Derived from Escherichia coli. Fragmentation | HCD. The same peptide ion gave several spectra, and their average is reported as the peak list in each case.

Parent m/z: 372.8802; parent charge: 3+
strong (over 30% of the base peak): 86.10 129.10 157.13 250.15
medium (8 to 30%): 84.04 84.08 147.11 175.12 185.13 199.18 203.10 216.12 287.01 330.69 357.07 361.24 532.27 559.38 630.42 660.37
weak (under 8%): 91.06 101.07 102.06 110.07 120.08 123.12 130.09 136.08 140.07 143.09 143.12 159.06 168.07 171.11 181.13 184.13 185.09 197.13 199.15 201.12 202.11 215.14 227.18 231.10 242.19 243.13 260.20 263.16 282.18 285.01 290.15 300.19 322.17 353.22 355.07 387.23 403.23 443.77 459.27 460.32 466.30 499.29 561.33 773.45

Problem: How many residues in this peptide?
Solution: Residues: 9.

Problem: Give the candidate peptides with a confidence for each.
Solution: TELLKELDR [firm, 99%]

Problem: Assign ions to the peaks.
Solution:
86.10  imm. L/I
175.12  y1
84.08  imm. K-NH3
203.10  a2
532.27  y4
660.37  y5
84.04  imm. E-H2O
330.69  y5++
231.10  b2
403.23  y3
387.23  y6++
499.29  y8-H2O++
102.06  imm. E
443.77  y7++
773.45  y6
322.17  y5-NH3++
290.15  y2

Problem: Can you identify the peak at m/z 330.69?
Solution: Peak m/z 330.69 -> y5++: the last 5 residues (KELDR), charge 2+.